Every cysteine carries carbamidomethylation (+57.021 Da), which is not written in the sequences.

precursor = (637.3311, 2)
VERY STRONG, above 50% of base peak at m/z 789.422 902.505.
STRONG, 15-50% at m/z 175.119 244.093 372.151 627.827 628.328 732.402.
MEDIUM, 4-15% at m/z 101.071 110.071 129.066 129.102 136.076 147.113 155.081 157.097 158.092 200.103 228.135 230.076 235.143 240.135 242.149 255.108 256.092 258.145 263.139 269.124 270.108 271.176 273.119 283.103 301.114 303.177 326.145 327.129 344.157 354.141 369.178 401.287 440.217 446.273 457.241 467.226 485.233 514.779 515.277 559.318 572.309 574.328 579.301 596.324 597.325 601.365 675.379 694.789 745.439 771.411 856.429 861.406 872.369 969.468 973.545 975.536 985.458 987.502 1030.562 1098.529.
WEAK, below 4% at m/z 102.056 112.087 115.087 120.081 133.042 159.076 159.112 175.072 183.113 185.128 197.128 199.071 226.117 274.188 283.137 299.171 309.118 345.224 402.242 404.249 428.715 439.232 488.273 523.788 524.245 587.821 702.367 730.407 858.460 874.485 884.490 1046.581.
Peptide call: AGDGALGGTQTAVR
ID confidence: high
Elemental formula: C51H88N18O20
Theoretical neutral mass: 1272.6422 Da
Bonds covered: 12 of 13
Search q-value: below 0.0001
Species: Frankia alni
Precursor neutral mass: 1272.648 Da
Order not shown by the fragments: A1-G2
Ions assigned: 101.071 -> a(2) | 112.087 -> imm. R-NH3 | 129.066 -> b(2) | 158.092 -> y(1)-NH3 | 159.076 -> int. GT | 175.119 -> y(1) | 185.128 -> int. AL | 228.135 -> int. LGG | 230.076 -> int. GDG | 242.149 -> int. GAL | 244.093 -> b(3) | 273.119 -> a(4) | 274.188 -> y(2) | 283.103 -> b(4)-H2O | 299.171 -> int. GALG | 301.114 -> b(4) | 344.157 -> a(5) | 345.224 -> y(3) | 354.141 -> b(5)-H2O | 372.151 -> b(5) | 446.273 -> y(4) | 457.241 -> a(6) | 467.226 -> b(6)-H2O | 485.233 -> b(6) | 524.245 -> b(7)-H2O | 574.328 -> y(5) | 628.328 -> parent-H2O^2 | 675.379 -> y(6) | 732.402 -> y(7) | 771.411 -> y(8)-H2O | 789.422 -> y(8) | 884.490 -> y(9)-H2O | 902.505 -> y(9) | 973.545 -> y(10) | 1030.562 -> y(11)

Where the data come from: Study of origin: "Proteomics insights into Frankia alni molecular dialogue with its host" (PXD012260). The sample under study is from Frankia alni ACN14a. The sample: strain: ACN14a. Proteolytic enzyme: trypsin. Instrument of acquisition: Q Exactive.